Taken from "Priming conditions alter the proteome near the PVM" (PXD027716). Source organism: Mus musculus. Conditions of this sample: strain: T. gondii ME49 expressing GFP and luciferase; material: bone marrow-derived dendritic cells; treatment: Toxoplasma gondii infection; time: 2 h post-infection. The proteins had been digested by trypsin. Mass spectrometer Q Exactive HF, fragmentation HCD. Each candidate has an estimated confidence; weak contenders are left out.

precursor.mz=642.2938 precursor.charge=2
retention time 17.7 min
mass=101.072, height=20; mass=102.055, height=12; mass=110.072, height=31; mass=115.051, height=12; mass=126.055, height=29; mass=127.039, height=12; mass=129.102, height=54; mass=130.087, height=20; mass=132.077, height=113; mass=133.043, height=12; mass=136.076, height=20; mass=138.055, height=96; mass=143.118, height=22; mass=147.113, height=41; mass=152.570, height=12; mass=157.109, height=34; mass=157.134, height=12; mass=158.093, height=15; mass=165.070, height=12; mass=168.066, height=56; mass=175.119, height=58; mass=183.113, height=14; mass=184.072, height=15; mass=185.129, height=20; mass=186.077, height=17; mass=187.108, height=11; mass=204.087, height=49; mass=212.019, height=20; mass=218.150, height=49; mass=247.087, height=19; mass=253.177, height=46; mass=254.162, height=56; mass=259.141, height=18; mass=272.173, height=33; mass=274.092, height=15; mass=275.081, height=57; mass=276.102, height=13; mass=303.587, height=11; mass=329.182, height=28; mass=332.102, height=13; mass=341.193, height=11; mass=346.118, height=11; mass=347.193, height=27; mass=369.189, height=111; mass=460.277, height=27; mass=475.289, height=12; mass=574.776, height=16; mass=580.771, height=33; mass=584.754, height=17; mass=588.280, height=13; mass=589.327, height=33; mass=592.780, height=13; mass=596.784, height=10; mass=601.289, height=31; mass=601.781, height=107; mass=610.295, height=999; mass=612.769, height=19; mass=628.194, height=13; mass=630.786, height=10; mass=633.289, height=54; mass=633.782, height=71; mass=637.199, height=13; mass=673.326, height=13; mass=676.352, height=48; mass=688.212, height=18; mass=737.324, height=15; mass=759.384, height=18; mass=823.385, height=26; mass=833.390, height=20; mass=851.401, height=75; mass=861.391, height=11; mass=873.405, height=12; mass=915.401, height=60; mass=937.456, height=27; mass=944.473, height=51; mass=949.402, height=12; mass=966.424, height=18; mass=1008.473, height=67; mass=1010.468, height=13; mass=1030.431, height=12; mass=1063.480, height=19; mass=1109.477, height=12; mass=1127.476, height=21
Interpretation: RPDGSSFNM[Oxidation]TR (prob. 0.90)
Modifications: oxidation on M9
Elemental formula: C51H82N18O19S
Calculated monoisotopic mass: 1282.5724 Da
Error: +0.5 ppm
Matched intensity: 49%
From protein: Fructose-bisphosphate aldolase (Aldoa, A6ZI44)
Protein positions: 5-15
Organism: Mus musculus
Neutral mass: 1282.573 Da
Order not shown by the fragments: G4-N8, M9-T10
Ion assignments:
y1-H2O 157.109
y1-NH3 158.093
y1 175.119
b2 254.162
y2-NH3 259.141
a3 341.193
b3 369.189
precursor-CH4SO^2+ 610.295
precursor-H2O^2+ 633.289
precursor-NH3^2+ 633.782
a8 833.390
y8-CH4SO 851.401
b8 861.391
y8 915.401
y9-CH4SO 966.424
y9 1030.431
y10-CH4SO 1063.480
b10 1109.477
y10 1127.476
Likely interfering peptide: NC[Carbamidomethyl]GQM[Oxidation]SEIEAK [z=2] - y1 147.113, y2 218.150, b2 275.081, b3 332.102, y3 347.193, y4 460.277, y6 676.352, y7 823.385, y9 1008.473